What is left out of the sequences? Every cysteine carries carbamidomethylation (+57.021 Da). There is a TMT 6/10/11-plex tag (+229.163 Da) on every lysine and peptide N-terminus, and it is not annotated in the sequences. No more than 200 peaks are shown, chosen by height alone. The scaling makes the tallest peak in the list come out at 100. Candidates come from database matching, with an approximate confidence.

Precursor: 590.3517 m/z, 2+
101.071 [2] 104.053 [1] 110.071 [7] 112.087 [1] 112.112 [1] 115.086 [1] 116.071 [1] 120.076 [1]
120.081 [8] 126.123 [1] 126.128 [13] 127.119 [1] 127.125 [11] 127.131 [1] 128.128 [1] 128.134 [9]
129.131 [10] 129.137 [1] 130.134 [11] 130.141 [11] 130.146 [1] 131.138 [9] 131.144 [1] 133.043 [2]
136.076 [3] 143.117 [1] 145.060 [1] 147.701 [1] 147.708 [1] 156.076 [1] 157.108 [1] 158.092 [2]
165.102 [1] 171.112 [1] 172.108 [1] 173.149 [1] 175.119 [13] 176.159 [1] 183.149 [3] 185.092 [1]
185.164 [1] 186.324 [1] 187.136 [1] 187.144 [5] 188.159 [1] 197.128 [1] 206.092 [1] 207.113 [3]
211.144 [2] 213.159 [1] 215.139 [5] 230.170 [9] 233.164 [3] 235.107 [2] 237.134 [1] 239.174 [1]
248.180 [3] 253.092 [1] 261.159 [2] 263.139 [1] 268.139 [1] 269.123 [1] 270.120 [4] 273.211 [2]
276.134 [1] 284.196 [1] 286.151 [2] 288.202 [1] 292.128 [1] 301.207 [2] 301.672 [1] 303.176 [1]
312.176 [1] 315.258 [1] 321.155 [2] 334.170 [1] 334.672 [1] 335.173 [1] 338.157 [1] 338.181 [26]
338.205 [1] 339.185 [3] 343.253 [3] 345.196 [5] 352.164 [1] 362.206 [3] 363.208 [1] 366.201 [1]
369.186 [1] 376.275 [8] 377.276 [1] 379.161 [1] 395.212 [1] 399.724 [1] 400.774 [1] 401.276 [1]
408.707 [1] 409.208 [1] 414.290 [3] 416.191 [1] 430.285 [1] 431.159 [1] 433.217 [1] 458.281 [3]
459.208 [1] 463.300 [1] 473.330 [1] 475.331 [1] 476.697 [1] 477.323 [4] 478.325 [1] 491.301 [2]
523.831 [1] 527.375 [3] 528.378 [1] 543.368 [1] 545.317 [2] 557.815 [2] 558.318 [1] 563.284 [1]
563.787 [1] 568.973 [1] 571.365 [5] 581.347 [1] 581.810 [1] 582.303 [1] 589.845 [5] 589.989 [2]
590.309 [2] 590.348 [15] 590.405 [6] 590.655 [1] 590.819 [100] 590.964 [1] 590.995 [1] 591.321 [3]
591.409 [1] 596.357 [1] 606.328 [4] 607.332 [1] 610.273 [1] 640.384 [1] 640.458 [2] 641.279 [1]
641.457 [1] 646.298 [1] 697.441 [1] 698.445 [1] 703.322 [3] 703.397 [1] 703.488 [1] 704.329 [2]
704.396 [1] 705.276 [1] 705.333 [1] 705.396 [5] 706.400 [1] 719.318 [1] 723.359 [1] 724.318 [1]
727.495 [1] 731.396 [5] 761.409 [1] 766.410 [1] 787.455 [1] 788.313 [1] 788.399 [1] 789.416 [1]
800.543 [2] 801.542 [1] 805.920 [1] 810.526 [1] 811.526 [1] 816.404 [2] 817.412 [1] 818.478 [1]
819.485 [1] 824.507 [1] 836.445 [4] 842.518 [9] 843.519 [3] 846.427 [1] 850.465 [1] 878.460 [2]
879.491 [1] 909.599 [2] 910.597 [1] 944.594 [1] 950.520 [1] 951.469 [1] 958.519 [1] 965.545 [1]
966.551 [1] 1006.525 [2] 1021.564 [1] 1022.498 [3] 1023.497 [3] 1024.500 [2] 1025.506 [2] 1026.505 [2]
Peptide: ALIISDYR (very strong)
Molecular formula: C51[13C]4H91N12[15N]O15 | Calculated monoisotopic mass: 1178.6862 Da | Bond coverage: 7 of 7 | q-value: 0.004 | Measured neutral mass: 1178.689 Da | Specificity: one end was not made by the enzyme | Order not fixed by the main ion series: none
Explained peaks: 112.087 imm(R-NH3), 126.123 reporter ion, 126.128 reporter ion, 127.119 reporter ion, 127.125 reporter ion, 127.131 reporter ion, 128.128 reporter ion, 128.134 reporter ion, 129.131 reporter ion, 129.137 reporter ion, 130.134 reporter ion, 130.141 reporter ion, 130.146 reporter ion, 131.138 reporter ion, 131.144 reporter ion, 136.076 imm(Y), 157.108 y1-H2O, 158.092 y1-NH3, 175.119 y1, 230.170 cleaved tag, 273.211 a1, 301.207 b1, 321.155 y2-NH3, 338.181 y2, 339.185 y2 iso1, 414.290 b2, 527.375 b3, 528.378 b3 iso1, 581.347 precursor-H2O^2+, 590.348 precursor^2+, 640.458 b4, 641.457 b4 iso1, 727.495 b5, 766.410 y6, 824.507 b6-H2O, 842.518 b6, 843.519 b6 iso1, 879.491 y7

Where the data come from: The sample is from Oceanidesulfovibrio marinus. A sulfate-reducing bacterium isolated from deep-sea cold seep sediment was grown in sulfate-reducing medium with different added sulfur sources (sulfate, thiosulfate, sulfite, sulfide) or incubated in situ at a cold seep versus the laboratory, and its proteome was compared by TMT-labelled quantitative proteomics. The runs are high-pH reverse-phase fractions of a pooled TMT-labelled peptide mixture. Sample conditions: run type: fraction series; strain: CS1; material: cells. Protein digestion was performed with trypsin. Run on Q Exactive Plus, fragmented with HCD.